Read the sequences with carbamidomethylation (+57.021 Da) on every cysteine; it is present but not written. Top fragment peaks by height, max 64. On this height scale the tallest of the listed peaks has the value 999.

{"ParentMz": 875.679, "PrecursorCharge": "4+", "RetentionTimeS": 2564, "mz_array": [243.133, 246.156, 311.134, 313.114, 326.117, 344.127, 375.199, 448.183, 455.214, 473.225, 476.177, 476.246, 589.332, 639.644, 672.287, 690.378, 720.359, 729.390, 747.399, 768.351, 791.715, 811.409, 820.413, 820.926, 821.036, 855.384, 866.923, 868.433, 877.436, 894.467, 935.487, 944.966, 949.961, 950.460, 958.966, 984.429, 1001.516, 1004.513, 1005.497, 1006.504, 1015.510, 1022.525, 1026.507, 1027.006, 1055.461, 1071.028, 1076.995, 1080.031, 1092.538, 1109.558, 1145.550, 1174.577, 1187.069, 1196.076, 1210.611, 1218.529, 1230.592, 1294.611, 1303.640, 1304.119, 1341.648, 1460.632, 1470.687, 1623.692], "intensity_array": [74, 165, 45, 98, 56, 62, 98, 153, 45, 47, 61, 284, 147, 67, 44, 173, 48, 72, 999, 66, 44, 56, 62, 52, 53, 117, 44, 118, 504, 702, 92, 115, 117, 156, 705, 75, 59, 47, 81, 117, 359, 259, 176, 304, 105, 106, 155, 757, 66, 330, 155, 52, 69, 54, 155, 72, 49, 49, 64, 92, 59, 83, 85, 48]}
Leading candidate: EQAVTLHRPNQYTTNYIEMTSQFGTLTEAR (confidence 0.99)
Modified residues: none | Formula: C151H235N43O51S | Theoretical neutral mass: 3498.6838 Da | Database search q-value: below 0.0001 | Species: Nezara viridula | Neutral mass: 3498.687 Da | Order taken from the database: E1-T14, A29-R30
Marked peaks: y(2) at 246.16 | y(3) at 375.20 | y(4) at 476.25 | y(5) at 589.33 | y(6) at 690.38 | y(7) at 747.40 | y(8) at 894.47 | y(9) at 1022.53 | y(10) at 1109.56 | y(11) at 1210.61 | y(12) at 1341.65 | y(13) at 1470.69 | b(14)^2 at 820.41 | b(15)^2 at 877.44 | b(16)^2 at 958.97 | b(16)^3 at 639.64 | b(17)^2 at 1015.51 | b(18)^2 at 1080.03 | b(18)^3 at 720.36 | b(19)^2 at 1145.55 | b(20)^2 at 1196.08 | y(7)-H2O at 729.39 | y(9)-H2O at 1004.51 | y(9)-NH3 at 1005.50 | y(10)-NH3 at 1092.54 | b(3)-H2O at 311.13 | b(14)-H2O^2 at 811.41 | b(15)-H2O^2 at 868.43 | b(16)-H2O^2 at 949.96 | b(16)-NH3^2 at 950.46 | b(17)-H2O^2 at 1006.50 | b(18)-H2O^2 at 1071.03 | b(20)-H2O^2 at 1187.07 | b(21)-H2O^2 at 1230.59 | b(22)-H2O^2 at 1294.61 | IE internal at 243.13 | MTSQ internal at 448.18

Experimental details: The origin of the sample is Nezara viridula. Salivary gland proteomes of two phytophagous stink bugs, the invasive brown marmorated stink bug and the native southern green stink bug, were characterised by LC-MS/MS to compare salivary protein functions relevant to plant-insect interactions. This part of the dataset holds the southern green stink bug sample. Recorded for this sample: material: salivary glands; sex and stage: mature female; extract: soluble protein extract, trypsin digest. Protease for the digest: trypsin. Instrument of acquisition: Q Exactive Plus.